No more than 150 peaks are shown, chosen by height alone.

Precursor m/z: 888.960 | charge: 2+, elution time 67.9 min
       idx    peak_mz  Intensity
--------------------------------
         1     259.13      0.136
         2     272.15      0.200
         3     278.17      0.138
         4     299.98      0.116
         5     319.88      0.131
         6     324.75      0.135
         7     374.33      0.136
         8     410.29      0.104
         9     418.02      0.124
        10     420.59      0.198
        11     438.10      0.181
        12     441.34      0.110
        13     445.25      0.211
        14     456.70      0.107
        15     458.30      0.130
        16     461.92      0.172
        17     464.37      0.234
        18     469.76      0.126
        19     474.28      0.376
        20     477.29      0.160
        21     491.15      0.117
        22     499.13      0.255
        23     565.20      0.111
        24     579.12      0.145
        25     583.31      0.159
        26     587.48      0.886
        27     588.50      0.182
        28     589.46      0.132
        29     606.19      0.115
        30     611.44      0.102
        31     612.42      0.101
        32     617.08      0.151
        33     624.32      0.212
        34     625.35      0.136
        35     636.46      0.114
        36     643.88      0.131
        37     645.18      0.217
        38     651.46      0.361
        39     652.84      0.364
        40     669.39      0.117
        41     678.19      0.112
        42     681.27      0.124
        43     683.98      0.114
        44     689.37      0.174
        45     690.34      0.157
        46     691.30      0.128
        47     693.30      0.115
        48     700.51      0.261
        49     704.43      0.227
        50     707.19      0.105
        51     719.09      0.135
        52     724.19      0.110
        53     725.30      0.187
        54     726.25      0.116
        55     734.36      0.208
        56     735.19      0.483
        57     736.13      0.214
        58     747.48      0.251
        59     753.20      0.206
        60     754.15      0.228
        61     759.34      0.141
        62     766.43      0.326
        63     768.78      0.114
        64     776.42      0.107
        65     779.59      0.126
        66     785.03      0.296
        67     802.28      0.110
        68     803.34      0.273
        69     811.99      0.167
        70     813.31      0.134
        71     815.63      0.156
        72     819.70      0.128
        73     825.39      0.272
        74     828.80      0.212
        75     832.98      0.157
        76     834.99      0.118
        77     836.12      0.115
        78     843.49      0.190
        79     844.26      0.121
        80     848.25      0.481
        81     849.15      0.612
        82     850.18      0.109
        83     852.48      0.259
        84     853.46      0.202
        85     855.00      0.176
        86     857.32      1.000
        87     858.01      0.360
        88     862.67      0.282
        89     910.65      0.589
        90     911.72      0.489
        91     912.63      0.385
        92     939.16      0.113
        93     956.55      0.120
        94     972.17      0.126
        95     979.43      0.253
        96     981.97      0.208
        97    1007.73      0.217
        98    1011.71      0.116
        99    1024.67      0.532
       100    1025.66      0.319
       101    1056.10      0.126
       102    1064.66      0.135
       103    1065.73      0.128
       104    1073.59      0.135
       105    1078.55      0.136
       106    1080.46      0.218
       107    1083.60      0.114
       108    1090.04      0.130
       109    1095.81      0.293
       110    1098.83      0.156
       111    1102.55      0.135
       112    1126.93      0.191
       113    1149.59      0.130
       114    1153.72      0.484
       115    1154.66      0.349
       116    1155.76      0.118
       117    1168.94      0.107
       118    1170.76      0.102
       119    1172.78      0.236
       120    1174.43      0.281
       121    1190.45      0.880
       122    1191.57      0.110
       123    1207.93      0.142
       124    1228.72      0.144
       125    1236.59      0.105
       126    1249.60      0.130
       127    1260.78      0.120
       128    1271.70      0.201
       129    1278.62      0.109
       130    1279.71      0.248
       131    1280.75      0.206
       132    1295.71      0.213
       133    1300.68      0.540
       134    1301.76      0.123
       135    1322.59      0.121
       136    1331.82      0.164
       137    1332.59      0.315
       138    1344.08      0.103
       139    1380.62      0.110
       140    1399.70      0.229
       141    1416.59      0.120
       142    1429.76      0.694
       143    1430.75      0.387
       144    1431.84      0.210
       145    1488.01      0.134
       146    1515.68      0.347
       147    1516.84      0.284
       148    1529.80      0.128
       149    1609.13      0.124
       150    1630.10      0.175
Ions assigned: y4 (474.28), y5 +L (587.48), y6 +I (700.51), y8 +PL (910.65), y9 +N (1024.67), y10 +E (1153.72), y11 +M[Oxidation] (1300.68), y12 +E (1429.76), y14^2+ +TV (815.63), b4 (477.29), b5 +M[Oxidation] (624.32), b6 +E (753.20), b10 (1190.45), b13 +LLV (1515.68), b5-H2O (606.19), b6-H2O (735.19), b12-NH3 (1399.70), a6 (725.30), y5 iso1 (588.50), b6-H2O iso1 (736.13), y9 iso1 (1025.66), y10 iso1 (1154.66), b10 iso1 (1191.57), y11 iso1 (1301.76), y12 iso1 (1430.75), b13 iso1 (1516.84)
Sequences that fit:
#1 M[Oxidation]TVEM[Oxidation]ENPLILLVDK: 99%
Mods: oxidation on M1 and oxidation on M5
Formula: C77H133N17O26S2
Intensity explained: 29%
Backbone bonds with an ion: 10 of 14
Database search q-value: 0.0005
Precursor neutral mass: 1775.905 Da
Order not shown by the fragments: T2-V3, P8-L9, L12-V13, D14-K15

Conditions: Digest: trypsin. The experiment used LTQ Orbitrap XL ETD as its mass spectrometer. Fragments were measured at unit resolution, so match them within 0.5 m/z.